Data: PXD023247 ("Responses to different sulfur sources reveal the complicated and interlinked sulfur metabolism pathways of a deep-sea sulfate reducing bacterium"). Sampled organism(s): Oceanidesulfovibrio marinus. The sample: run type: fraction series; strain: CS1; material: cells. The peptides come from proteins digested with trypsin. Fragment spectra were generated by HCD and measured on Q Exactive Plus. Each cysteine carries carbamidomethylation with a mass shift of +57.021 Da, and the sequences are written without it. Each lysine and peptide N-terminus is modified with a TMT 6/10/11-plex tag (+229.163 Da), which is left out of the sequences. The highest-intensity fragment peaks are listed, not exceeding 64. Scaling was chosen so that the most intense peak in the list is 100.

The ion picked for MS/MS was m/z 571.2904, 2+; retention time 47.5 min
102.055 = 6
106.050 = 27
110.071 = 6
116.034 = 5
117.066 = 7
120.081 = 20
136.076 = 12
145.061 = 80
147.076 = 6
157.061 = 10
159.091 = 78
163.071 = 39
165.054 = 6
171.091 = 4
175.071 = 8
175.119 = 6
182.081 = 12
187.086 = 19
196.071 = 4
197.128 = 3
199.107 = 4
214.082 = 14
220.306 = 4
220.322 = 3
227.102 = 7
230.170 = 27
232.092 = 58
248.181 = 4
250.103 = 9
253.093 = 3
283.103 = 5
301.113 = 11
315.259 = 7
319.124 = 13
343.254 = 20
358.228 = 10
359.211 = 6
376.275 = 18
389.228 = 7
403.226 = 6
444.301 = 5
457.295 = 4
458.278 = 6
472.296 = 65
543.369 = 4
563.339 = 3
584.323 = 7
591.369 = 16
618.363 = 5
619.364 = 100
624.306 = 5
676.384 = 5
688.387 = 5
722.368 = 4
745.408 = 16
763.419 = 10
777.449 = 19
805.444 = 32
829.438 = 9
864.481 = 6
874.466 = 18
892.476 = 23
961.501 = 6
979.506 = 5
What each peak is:
y1 +S: 106.050
y2 +G: 163.071
y3 +S: 250.103
b1 +L: 343.254
b2 +E: 472.296
b3 +F: 619.364
b4 +W: 805.444
b5 +S: 892.476
b6 +S: 979.506
y2-H2O: 145.061
y3-H2O: 232.092
y4-H2O: 319.124
b5-H2O: 874.466
b6-H2O: 961.501
a1: 315.259
a2: 444.301
a3: 591.369
a4: 777.449
a5: 864.481
SS-CO internal: 147.076
SS-H2O internal: 157.061
SS internal: 175.071
imm. E: 102.055
imm. F: 120.081
imm. W: 159.091
tag ion: 230.170
Candidate peptides:
1. LEFWSSGS (prob. 99%)
Modified residues: only the fixed ones; Calculated monoisotopic mass: 1140.5654 Da; Explained intensity: 72%; Bonds covered: 7 of 7; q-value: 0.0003; Specificity: one end was not made by the enzyme